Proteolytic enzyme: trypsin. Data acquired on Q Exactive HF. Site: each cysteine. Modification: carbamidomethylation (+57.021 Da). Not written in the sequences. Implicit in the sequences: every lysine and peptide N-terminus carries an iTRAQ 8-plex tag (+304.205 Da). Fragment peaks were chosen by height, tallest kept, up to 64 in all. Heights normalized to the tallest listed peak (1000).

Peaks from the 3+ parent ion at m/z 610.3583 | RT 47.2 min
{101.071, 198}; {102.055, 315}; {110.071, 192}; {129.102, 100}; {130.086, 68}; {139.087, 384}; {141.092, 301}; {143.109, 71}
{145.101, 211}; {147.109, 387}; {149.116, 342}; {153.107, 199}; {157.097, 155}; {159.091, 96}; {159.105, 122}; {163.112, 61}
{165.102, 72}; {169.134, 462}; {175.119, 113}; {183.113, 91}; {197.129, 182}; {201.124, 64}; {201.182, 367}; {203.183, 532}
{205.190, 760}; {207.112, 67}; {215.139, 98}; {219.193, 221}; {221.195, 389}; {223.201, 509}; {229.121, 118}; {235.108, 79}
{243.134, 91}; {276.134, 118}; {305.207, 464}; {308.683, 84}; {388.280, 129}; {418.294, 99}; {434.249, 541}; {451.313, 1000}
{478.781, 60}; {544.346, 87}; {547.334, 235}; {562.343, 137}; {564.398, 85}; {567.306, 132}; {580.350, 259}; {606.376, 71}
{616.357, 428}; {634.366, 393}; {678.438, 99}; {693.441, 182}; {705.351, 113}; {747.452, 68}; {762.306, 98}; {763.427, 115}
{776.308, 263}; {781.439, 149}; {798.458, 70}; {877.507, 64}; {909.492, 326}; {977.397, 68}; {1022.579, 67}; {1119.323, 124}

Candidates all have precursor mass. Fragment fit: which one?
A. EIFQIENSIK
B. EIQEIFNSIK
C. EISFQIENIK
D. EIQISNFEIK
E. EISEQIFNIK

C fits best. Number of matched b and y ions: 4 for A, 4 for B, 9 for C, 5 for D and 7 for E.

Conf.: high, 99%
Interpreted peaks:
101.07 immonium Q
102.06 immonium E
434.25 b1+
451.31 y1+
547.33 b2+
564.40 y2+
606.38 a3+
616.36 b3-H2O+
634.37 b3+
678.44 y3+
763.43 b4-H2O+
781.44 b4+
909.49 b5+
1022.58 b6+